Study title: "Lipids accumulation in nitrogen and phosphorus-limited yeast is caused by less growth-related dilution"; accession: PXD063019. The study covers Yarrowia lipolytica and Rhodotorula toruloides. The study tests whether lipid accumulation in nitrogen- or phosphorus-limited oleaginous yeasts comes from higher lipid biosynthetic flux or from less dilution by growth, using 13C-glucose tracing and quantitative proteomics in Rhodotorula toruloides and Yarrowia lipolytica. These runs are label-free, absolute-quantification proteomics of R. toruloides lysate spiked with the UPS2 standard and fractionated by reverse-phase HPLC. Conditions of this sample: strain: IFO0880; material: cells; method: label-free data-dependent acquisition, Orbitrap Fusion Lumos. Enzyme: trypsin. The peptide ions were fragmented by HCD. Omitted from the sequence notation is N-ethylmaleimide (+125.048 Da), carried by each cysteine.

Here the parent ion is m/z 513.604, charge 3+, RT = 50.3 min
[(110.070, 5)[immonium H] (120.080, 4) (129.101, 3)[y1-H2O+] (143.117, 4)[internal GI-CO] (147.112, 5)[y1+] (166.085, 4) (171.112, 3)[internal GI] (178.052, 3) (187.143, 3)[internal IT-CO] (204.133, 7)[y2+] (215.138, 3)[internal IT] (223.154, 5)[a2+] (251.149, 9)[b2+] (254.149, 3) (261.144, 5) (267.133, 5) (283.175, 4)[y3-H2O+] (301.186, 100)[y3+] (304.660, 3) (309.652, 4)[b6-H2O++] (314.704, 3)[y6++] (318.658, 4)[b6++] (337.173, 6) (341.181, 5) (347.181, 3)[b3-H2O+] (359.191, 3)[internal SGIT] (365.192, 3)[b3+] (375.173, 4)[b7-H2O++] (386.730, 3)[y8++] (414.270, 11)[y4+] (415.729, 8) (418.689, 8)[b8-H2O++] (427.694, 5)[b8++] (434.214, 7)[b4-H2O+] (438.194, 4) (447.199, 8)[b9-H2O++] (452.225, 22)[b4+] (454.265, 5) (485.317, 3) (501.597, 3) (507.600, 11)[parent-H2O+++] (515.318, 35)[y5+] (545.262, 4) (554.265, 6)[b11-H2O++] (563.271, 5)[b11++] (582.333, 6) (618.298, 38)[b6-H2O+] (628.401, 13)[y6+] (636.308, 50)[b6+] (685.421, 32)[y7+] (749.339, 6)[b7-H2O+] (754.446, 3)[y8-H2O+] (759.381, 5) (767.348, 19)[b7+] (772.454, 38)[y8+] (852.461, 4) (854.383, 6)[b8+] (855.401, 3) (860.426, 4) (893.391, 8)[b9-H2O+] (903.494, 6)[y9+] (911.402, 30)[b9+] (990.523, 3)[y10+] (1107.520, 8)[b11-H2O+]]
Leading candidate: HINSPSMSGITIPGK
Certainty: 99%
Modifications: none
Molecular formula: C66H111N19O21S
Calculated mass: 1537.7923 Da
Share of listed intensity explained: 86%
Backbone bonds with an ion: 13 of 14
Observed mass: 1537.790 Da
Order not fixed by the main ion series: H1-I2